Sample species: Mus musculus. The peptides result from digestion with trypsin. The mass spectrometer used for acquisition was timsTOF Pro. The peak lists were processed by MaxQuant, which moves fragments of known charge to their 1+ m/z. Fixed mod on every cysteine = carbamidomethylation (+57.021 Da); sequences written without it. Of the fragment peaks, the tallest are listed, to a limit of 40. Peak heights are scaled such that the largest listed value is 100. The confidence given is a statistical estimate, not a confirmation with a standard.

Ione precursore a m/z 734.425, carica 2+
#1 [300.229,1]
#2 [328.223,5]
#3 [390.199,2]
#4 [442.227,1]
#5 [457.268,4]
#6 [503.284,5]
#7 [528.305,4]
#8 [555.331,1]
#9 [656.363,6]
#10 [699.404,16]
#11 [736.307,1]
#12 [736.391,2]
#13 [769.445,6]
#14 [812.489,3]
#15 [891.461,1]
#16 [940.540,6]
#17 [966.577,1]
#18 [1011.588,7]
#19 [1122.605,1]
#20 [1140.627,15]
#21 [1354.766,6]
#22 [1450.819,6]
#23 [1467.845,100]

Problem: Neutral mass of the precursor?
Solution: Mass (neutral) 1466.835 Da, computed as (m/z − 1.00728) × 2.

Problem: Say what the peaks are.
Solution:
| m/z | ion |
|---|---|
| 390.20 | y3 |
| 503.28 | y4 |
| 699.40 | y6 |
| 812.49 | y7 |
| 940.54 | y8 |
| 1011.59 | y9 |
| 1140.63 | y10 |
| 1354.77 | y11 |
| 328.22 | b2 |
| 457.27 | b3 |
| 528.31 | b4 |
| 656.36 | b5 |
| 769.45 | b6 |
| 1122.61 | y10-H2O |
| 300.23 | a2 |
| 1467.85 | p |
| 442.23 | EAQL internal |

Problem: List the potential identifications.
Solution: LK[+86.0368]EAQLPVIENK (prob. 0.90)

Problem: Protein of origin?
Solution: Plasminogen (Plg, P20918), residues 718 to 729.

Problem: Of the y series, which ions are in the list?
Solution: y3, y4, y6, y7, y8, y9, y10 and y11.

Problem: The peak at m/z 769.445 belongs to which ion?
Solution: At m/z 769.445 the ion is b6, which denotes the first 6 residues (LKEAQL), charge 1+.

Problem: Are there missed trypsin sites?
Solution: There are none.